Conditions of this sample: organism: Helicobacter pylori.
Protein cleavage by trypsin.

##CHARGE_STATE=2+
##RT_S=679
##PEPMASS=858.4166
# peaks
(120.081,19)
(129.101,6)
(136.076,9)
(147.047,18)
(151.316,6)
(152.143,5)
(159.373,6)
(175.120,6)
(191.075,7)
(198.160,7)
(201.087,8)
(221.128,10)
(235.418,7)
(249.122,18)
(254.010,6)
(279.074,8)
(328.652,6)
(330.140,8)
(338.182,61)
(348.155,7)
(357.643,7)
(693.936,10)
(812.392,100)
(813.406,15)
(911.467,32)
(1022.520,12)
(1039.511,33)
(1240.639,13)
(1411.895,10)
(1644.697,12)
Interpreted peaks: 812.392 [y6] | 338.182 [y2] | 1039.511 [y8] | 911.467 [y7] | 120.081 [imm(F)] | 249.122 [a2] | 136.076 [imm(Y)] | 201.087 [AE internal] | 330.140 [b3-H2O] | 348.155 [b3] | 175.120 [y1]
Candidate: EFAESIQVPYVN(deam)YR (good, 90%)
Elemental formula: C79H114N18O25
Explained intensity: 64%
Cleavages seen: 6 of 13
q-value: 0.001
From protein: Small ribosomal subunit protein uS2 (rpsB, P56009)
Species: Helicobacter pylori
Measured neutral mass: 1714.819 Da
Residues the ladder does not order: E1-A3, E4-I6, P9-N12